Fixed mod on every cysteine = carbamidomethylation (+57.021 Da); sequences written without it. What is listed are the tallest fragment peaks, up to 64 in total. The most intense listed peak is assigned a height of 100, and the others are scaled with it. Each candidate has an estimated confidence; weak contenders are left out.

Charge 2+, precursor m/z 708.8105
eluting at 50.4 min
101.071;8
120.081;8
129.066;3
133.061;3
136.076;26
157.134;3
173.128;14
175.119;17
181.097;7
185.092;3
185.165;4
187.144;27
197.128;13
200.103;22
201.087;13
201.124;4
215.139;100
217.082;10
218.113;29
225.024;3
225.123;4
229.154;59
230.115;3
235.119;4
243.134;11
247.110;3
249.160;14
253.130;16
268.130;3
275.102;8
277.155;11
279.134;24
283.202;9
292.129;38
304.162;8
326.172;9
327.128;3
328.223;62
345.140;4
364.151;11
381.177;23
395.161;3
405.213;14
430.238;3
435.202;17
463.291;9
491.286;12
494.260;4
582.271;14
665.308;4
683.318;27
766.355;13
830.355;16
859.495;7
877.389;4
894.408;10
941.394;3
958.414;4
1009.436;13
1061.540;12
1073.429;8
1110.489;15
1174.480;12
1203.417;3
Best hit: ELTDQM[Oxidation]TFMER (0.99)
Modified residues: oxidation on M6
Molecular formula: C58H93N15O22S2
Calculated mass: 1415.6061 Da
Matched intensity: 37%
Bonds covered: 8 of 10
Protein: UDP-glucuronosyltransferase 2B7 (UGT2B7, P16662)
Precursor neutral mass: 1415.606 Da
Ion assignments:
175.119: y1+
304.162: y2+
435.202: y3+
582.271: y4+
683.318: y5+
830.355: y6+
958.414: y7+
1174.480: y9+
243.134: b2+
665.308: y5-H2O+
766.355: y6-CH4SO+
894.408: y7-CH4SO+
941.394: y7-NH3+
1009.436: y8-CH4SO+
1110.489: y9-CH4SO+
225.123: b2-H2O+
326.172: b3-H2O+
215.139: a2+
327.128: int. TDQ-H2O
345.140: int. TDQ
101.071: Q immonium
120.081: F immonium

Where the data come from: Taxon: Homo sapiens. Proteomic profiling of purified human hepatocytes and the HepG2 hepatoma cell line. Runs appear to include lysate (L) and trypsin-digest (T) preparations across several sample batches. Experimental condition: method: Q Exactive, LC-MS/MS. Ion dissociation was performed by HCD.